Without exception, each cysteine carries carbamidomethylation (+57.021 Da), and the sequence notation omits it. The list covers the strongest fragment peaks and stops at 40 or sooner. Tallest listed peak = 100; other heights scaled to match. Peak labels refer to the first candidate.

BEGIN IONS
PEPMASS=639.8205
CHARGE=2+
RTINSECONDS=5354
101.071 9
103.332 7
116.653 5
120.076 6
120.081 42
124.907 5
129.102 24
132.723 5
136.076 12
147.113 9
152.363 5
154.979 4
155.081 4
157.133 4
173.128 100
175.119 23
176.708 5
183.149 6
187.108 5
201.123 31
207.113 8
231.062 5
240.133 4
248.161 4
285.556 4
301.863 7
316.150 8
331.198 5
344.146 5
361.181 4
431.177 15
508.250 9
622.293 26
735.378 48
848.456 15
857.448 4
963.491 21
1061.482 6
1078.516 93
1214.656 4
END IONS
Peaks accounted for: 175.119 = y1 +R; 361.181 = y3 +AD; 508.250 = y4 +F; 622.293 = y5 +N; 735.378 = y6 +L; 848.456 = y7 +I; 963.491 = y8 +D; 1078.516 = y9 +D; 201.123 = b2 +TV; 316.150 = b3 +D; 431.177 = b4 +D; 1061.482 = y9-NH3; 173.128 = a2; 231.062 = int DD; 344.146 = int DDI; 120.081 = imm F
Sequences that fit:
  TVDDILNFADR | very high, 99%
Calculated monoisotopic mass: 1277.6252 Da | Precursor error: +1.0 ppm | Share of listed intensity explained: 74% | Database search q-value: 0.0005 | Protein: DNA double-strand break repair Rad50 ATPase (rad50, A0A2B4RUN1) | Precursor neutral mass: 1277.626 Da

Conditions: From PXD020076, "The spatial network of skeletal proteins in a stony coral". The sample material stems from Stylophora pistillata. Recorded for this sample: material: skeleton (cleaned skeletal powder); treatment: BS3 cross-linking; extract: EDTA-soluble skeletal organic matrix. Digest: trypsin. Acquisition was done on Q Exactive HF.